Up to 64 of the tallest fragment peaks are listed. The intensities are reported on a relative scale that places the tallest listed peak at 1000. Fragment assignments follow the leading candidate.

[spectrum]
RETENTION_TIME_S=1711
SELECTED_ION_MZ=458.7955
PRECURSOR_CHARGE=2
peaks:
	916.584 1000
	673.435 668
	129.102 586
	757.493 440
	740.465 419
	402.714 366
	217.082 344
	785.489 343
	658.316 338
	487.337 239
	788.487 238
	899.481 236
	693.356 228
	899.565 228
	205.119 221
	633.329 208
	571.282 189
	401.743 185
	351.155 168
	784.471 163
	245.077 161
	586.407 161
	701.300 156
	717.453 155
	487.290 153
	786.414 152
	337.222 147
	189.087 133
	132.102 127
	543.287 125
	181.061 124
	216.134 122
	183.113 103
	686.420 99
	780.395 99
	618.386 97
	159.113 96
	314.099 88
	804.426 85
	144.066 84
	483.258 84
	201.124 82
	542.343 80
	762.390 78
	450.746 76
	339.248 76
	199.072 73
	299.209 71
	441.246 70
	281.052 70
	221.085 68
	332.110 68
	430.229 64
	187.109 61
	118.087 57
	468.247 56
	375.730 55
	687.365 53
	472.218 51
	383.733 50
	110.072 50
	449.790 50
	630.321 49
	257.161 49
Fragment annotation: y1 at 132.102 | y6 at 618.386 | y7 at 717.453 | y8 at 788.487 | b3 at 299.209 | b7 at 686.420 | b8 at 785.489 | b2-NH3 at 183.113 | a8 at 757.493 | prec-H2O(2+) at 449.790 | prec at 916.584
Plausible peptides:
- KAVKTTGVL, probability 0.90
Modifications: none
Precursor error: +1.2 ppm
Share of listed intensity explained: 25%
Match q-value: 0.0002

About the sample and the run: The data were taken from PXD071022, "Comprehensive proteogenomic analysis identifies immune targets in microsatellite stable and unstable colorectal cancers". Source organism: Homo sapiens. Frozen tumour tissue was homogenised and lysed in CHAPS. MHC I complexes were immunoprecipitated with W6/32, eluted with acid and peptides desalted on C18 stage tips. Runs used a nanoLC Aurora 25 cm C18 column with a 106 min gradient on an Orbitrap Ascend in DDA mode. Recorded for this sample: material: primary tumor tissue (large intestine); clinical group: colorectal adenocarcinoma; extract: HLA class I peptides (W6/32 immunoprecipitation). Enzyme: none (no digestion step). Analysis was carried out on Orbitrap Ascend.